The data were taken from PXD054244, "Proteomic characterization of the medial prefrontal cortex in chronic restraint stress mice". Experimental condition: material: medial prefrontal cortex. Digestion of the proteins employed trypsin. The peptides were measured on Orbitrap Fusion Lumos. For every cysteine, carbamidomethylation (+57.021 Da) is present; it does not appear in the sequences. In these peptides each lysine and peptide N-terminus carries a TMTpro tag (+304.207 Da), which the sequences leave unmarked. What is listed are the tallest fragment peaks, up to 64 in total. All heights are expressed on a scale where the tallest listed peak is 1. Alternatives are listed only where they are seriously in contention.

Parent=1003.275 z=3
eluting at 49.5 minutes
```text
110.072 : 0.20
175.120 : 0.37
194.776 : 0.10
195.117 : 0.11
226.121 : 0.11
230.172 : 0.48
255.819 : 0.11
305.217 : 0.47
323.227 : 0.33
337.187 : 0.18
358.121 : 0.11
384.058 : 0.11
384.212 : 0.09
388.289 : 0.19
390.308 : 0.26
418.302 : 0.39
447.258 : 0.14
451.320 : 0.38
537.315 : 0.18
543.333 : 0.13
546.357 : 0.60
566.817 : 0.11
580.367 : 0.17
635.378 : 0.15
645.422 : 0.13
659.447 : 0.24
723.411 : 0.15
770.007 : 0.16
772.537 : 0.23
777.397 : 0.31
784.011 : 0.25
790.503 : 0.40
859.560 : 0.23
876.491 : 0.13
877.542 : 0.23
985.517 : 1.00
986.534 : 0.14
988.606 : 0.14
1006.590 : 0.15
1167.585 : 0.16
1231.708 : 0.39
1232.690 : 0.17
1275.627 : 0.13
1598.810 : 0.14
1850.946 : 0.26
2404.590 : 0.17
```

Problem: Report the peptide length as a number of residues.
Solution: It contains 19 residues.

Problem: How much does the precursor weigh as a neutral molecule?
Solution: The m/z less the proton mass (1.00728), all multiplied by 3, is 3006.803 Da.

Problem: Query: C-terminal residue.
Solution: K = lysine.

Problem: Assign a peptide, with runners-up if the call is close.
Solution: IQILSFAGKPLPQESPIEK 0.99

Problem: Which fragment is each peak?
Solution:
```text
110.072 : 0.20 ?
175.120 : 0.37 ?
194.776 : 0.10 ?
195.117 : 0.11 ?
226.121 : 0.11 ?
230.172 : 0.48 ?
255.819 : 0.11 ?
305.217 : 0.47 tag ion
323.227 : 0.33 ?
337.187 : 0.18 ?
358.121 : 0.11 ?
384.058 : 0.11 ?
384.212 : 0.09 ?
388.289 : 0.19 ?
390.308 : 0.26 a1
418.302 : 0.39 b1
447.258 : 0.14 ?
451.320 : 0.38 y1
537.315 : 0.18 ?
543.333 : 0.13 ?
546.357 : 0.60 b2
566.817 : 0.11 ?
580.367 : 0.17 y2
635.378 : 0.15 ?
645.422 : 0.13 ?
659.447 : 0.24 b3
723.411 : 0.15 ?
770.007 : 0.16 ?
772.537 : 0.23 b4
777.397 : 0.31 ?
784.011 : 0.25 b9++
790.503 : 0.40 y4
859.560 : 0.23 b5
876.491 : 0.13 ?
877.542 : 0.23 y5
985.517 : 1.00 ?
986.534 : 0.14 ?
988.606 : 0.14 b6-H2O
1006.590 : 0.15 y6
1167.585 : 0.16 ?
1231.708 : 0.39 y8
1232.690 : 0.17 ?
1275.627 : 0.13 ?
1598.810 : 0.14 ?
1850.946 : 0.26 ?
2404.590 : 0.17 ?
```

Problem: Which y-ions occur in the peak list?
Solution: y1, y2, y4, y5, y6 and y8.